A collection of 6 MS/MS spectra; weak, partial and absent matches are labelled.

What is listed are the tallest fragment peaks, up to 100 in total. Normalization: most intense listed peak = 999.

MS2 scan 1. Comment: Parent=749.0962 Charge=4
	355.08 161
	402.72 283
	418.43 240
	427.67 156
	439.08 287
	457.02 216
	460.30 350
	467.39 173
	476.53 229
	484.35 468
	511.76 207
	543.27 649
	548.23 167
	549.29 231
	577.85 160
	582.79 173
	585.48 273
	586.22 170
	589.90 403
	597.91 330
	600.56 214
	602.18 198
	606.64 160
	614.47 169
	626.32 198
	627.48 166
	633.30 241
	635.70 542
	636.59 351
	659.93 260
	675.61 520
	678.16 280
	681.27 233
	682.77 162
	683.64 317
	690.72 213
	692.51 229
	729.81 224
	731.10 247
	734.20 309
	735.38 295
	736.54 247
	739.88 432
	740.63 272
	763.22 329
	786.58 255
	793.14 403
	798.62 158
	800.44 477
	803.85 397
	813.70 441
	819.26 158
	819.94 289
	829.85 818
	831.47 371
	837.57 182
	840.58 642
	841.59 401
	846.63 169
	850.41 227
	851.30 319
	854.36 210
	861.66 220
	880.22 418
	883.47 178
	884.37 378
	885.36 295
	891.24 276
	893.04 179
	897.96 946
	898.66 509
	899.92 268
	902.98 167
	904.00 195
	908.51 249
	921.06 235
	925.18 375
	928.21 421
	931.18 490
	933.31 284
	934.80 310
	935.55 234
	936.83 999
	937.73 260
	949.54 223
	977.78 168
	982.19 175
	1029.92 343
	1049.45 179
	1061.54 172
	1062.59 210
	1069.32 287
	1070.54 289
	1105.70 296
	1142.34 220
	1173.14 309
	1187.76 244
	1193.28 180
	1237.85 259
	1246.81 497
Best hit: GQVATPAAGTPAVGGTPQPGSEEGS[Phospho]PQPPDR
Estimated probability: 50%
Runners-up: GQVATPAAGTPAVGGT[Phospho]PQPGSEEGSPQPPDR (prob. 35%); something else (prob. 15%)
Interpreted peaks (best match):
| m/z | ion |
|---|---|
| 484.35 | y4 |
| 854.36 | b10 |
| 880.22 | y16²⁺ |
| 908.51 | y17²⁺ |
| 933.31 | y8 |
| 936.83 | y18²⁺ |
| 1062.59 | y9 |
| 1070.54 | y21²⁺ |
| 1246.81 | b27-H2O²⁺ |

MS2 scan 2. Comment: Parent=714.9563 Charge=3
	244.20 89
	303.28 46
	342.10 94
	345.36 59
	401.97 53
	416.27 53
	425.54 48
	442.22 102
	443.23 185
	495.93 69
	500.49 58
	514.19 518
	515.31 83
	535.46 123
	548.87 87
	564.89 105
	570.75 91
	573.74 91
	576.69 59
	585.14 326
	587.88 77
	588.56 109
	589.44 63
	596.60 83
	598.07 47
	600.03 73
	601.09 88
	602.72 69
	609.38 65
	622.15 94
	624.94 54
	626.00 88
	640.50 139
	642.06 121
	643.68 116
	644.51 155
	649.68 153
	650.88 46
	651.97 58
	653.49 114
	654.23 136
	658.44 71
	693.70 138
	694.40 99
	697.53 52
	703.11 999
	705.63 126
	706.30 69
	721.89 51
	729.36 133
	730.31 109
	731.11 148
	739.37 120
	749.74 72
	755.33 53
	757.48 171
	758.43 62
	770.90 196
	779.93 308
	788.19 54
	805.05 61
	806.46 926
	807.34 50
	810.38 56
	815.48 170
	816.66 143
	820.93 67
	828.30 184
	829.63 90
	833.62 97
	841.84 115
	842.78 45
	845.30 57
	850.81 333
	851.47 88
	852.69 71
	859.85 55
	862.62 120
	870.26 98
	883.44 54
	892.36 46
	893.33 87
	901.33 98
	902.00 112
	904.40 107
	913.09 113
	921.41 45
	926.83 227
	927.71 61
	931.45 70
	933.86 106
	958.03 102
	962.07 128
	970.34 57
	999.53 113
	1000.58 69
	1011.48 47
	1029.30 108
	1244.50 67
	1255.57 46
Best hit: SDTGS[Phospho]TTDLASQAAATAATS[Phospho]R
Estimated probability: 35%
Runners-up: S[Phospho]DTGSTTDLASQAAATAATS[Phospho]R (prob. 20%); SDTGST[Phospho]TDLASQAAATAATS[Phospho]R (prob. 15%); SDT[Phospho]GSTTDLASQAAATAATS[Phospho]R (prob. 10%); something else (prob. 20%)
Interpreted peaks (best match):
| m/z | ion |
|---|---|
| 244.20 | y2-H3PO4 or y5-H3PO4²⁺ |
| 342.10 | y2 |
| 345.36 | y3-H3PO4 |
| 416.27 | y4-H3PO4 |
| 443.23 | y3 |
| 514.19 | y4 |
| 573.74 | b12-H3PO4²⁺ |
| 585.14 | y5 |
| 601.09 | y13-H3PO4²⁺ or a6 |
| 609.38 | b13-H3PO4²⁺ |
| 693.70 | b14²⁺ |
| 729.36 | b15²⁺ |
| 731.11 | b16-H3PO4²⁺ |
| 739.37 | y7-H2O |
| 757.48 | y7 |
| 758.43 | y7 13C |
| 770.90 | b16-H2O²⁺ |
| 779.93 | b16²⁺ |
| 806.46 | b17-H2O²⁺ |
| 810.38 | y8-H2O |
| 815.48 | b17²⁺ |
| 828.30 | y8 |
| 841.84 | b18-H2O²⁺ |
| 845.30 | b8 |
| 850.81 | b18²⁺ |
| 901.33 | b19²⁺ |
| 931.45 | b10-H3PO4 |
| 1029.30 | b10 |
| 1244.50 | b12 |

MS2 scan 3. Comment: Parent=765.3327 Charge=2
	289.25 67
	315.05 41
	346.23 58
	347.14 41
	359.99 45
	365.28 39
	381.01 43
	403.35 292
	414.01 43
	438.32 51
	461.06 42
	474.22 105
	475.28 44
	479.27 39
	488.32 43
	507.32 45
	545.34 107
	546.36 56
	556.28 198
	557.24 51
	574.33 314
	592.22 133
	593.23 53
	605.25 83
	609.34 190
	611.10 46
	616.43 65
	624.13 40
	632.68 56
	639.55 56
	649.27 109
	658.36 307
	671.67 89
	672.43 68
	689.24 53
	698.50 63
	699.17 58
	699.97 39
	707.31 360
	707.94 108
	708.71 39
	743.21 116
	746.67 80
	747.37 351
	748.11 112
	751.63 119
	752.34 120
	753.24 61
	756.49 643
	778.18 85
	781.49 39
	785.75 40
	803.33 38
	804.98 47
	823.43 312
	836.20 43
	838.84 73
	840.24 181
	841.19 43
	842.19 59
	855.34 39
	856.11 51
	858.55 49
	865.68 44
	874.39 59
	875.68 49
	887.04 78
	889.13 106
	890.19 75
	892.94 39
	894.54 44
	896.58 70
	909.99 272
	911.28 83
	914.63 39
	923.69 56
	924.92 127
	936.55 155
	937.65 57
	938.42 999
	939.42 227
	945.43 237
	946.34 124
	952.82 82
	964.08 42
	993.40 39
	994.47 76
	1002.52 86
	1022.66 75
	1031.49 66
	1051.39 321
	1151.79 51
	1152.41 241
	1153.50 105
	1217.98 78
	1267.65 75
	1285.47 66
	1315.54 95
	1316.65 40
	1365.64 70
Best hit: LTYTLDAM[Oxidation]S[Phospho]GSFK
Estimated probability: 95%
Elemental formula: C64H101N14O25PS
Interpreted peaks:
| m/z | ion |
|---|---|
| 403.35 | y7-H2O²⁺ |
| 438.32 | y4 |
| 479.27 | b4 |
| 507.32 | y5-H3PO4 |
| 574.33 | b5-H2O |
| 592.22 | b5 |
| 593.23 | b5 13C |
| 605.25 | y5 |
| 609.34 | y11-H3PO4²⁺ |
| 649.27 | y11-H2O²⁺ |
| 658.36 | y11²⁺ |
| 689.24 | b6-H2O |
| 707.31 | b6 |
| 752.34 | y6 |
| 753.24 | y6 13C |
| 756.49 | precursor-H2O²⁺ |
| 778.18 | b7 |
| 823.43 | y7 |
| 840.24 | y8-H3PO4 |
| 841.19 | y8-H3PO4 13C |
| 938.42 | y8 |
| 939.42 | y8 13C |
| 994.47 | b9-H3PO4 |
| 1051.39 | y9 |
| 1152.41 | y10 |
| 1153.50 | y10 13C |
| 1285.47 | b12-H3PO4 |
| 1315.54 | y11 |
| 1316.65 | y11 13C |
| 1365.64 | b12-H2O |

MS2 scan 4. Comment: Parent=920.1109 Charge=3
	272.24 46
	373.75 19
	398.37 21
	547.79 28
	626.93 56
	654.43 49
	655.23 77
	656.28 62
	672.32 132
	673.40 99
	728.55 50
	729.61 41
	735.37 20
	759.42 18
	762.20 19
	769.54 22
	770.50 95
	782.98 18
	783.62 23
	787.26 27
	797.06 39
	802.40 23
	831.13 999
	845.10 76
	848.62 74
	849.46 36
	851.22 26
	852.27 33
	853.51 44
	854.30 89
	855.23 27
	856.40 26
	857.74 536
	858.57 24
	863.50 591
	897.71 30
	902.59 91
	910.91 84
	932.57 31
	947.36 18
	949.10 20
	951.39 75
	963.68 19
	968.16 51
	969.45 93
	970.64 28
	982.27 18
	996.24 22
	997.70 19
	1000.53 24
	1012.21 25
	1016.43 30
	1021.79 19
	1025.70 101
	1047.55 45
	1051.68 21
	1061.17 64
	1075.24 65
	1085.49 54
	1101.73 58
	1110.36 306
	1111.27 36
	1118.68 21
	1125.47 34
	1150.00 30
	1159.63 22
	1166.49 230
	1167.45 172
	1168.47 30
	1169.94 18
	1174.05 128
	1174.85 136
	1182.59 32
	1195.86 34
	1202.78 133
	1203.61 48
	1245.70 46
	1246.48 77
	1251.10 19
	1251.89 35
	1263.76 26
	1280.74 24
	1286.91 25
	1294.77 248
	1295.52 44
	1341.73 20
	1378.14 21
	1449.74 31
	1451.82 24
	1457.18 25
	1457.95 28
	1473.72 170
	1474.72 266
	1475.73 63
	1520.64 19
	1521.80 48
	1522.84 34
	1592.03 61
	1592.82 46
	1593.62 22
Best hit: VAPSGPEADALLGATGVSAFSNHLGS[Phospho]PR
Estimated probability: 95%
Elemental formula: C116H185N34O42P
Interpreted peaks:
| m/z | ion |
|---|---|
| 272.24 | y2 |
| 770.50 | y16-H3PO4²⁺ |
| 831.13 | y25³⁺ or y26-H3PO4³⁺ |
| 863.50 | y26³⁺ |
| 932.57 | y18²⁺ |
| 968.16 | y19²⁺ |
| 1012.21 | y21-H3PO4²⁺ |
| 1025.70 | y20²⁺ |
| 1061.17 | y21²⁺ |
| 1174.05 | y23²⁺ |
| 1202.78 | y24²⁺ |
| 1245.70 | y26-H3PO4²⁺ |
| 1294.77 | y26²⁺ |

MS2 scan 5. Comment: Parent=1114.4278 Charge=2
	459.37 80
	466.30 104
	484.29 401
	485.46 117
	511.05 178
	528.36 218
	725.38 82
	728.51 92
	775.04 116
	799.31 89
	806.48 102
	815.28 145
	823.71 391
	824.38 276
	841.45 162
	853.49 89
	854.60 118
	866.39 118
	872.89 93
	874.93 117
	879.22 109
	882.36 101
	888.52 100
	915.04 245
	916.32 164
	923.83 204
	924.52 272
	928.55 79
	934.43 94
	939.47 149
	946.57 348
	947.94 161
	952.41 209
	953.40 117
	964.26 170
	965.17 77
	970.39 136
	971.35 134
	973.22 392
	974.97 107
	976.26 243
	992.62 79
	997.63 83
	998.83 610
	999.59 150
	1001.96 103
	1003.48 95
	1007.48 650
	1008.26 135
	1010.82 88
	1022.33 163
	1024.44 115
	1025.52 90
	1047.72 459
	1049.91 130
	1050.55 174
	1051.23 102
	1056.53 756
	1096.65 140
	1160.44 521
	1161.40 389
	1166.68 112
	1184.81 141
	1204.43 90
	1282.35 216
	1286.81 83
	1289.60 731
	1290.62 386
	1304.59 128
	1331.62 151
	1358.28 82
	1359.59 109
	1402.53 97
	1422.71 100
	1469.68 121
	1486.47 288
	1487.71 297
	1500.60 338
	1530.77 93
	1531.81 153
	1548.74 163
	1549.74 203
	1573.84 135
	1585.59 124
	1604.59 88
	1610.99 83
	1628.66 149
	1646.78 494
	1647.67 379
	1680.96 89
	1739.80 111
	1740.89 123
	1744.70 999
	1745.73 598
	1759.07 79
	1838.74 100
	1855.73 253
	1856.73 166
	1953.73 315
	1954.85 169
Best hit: SPVAEPFAM[Oxidation]DVESQS[Phospho]S[Phospho]DGAK
Estimated probability: 45%
Runners-up: SPVAEPFAM[Oxidation]DVES[Phospho]QSS[Phospho]DGAK (prob. 30%); SPVAEPFAM[Oxidation]DVES[Phospho]QS[Phospho]SDGAK (prob. 25%)
Interpreted peaks (best match):
| m/z | ion |
|---|---|
| 459.37 | y5-H3PO4 |
| 466.30 | b5-H2O |
| 484.29 | b5 |
| 485.46 | b5 13C |
| 728.51 | b7 |
| 799.31 | b8 |
| 841.45 | y8-H3PO4 |
| 872.89 | y15²⁺ |
| 888.52 | y16-H3PO4²⁺ |
| 928.55 | b9-H2O |
| 939.47 | y8 |
| 946.57 | b9 |
| 970.39 | y9-H3PO4 |
| 992.62 | b19-H3PO4²⁺ |
| 1282.35 | y11 |
| 1289.60 | b12 |
| 1290.62 | b12 13C |
| 1331.62 | y12-H3PO4 |
| 1402.53 | y13-H3PO4 |
| 1487.71 | b14-NH3 |
| 1500.60 | y13 |
| 1549.74 | y14-H3PO4 |
| 1646.78 | y15-H3PO4 |
| 1647.67 | y14 |
| 1744.70 | y15 |
| 1745.73 | y15 13C |
| 1838.74 | b16 |
| 1855.73 | b17-H3PO4 or y16-H2O |
| 1953.73 | b17 |
| 1954.85 | b17 13C |

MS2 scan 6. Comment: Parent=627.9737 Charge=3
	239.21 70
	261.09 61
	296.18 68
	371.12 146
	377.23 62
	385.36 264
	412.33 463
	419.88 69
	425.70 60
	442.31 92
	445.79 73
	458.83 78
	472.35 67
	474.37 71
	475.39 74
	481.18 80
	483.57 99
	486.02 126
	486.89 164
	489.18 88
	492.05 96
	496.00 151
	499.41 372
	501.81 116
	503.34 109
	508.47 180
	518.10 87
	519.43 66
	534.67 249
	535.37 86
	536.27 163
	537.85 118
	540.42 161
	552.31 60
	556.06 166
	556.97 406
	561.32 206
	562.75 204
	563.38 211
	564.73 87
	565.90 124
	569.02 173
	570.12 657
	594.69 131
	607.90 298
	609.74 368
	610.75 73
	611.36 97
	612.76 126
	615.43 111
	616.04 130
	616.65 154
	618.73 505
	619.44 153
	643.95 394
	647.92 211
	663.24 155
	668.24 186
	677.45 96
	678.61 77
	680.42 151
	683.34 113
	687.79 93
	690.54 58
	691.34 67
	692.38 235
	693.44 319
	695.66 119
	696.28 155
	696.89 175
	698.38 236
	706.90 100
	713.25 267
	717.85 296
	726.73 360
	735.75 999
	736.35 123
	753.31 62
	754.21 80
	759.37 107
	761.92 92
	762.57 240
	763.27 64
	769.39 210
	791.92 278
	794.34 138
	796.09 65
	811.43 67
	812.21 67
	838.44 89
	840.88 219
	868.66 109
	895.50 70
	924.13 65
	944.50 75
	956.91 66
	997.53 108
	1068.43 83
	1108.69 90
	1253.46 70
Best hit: RSSSGLTS[Phospho]TGVAGAASPPAK
Estimated probability: 35%
Runners-up: RSSSGLTST[Phospho]GVAGAASPPAK (prob. 25%); RSSSGLT[Phospho]STGVAGAASPPAK (prob. 15%); RS[Phospho]SSGLTSTGVAGAASPPAK (prob. 5%); something else (prob. 20%)
Interpreted peaks (best match):
| m/z | ion |
|---|---|
| 385.36 | y9²⁺ |
| 412.33 | y4 |
| 425.70 | y10-H2O²⁺ |
| 458.83 | b10-H3PO4²⁺ |
| 475.39 | b5 |
| 499.41 | y5 |
| 508.47 | b11-H3PO4²⁺ |
| 552.31 | y6-H2O |
| 556.97 | b11²⁺ |
| 570.12 | y6 |
| 607.90 | b14-H3PO4²⁺ |
| 647.92 | y14²⁺ or b14-H2O²⁺ |
| 680.42 | y8-H2O |
| 692.38 | b15²⁺ |
| 698.38 | y8 |
| 726.73 | b16-H2O²⁺ |
| 735.75 | b16²⁺ or b17-H3PO4²⁺ |
| 769.39 | y9 |
| 838.44 | b8-H2O |
| 868.66 | b19²⁺ or y10 |

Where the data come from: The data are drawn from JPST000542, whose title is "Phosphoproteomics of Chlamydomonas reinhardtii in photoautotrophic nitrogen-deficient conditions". The study asks which phosphorylation events depend on the kinase TAR1 in Chlamydomonas reinhardtii under photoautotrophic nitrogen-deficient conditions with air containing 5% CO2. Wild type, the tar1-1 mutant and a third line (C1, probably a complemented line) were sampled at 0, 0.5 and 6 h, with four replicates each, for phosphoproteomics. Phosphopeptide-enriched digests of Chlamydomonas cells analysed by LC-MS/MS on an LTQ Orbitrap. Digestion enzyme: trypsin. Data acquired on LTQ Orbitrap. MS2 resolution: low (0.5 m/z tolerance).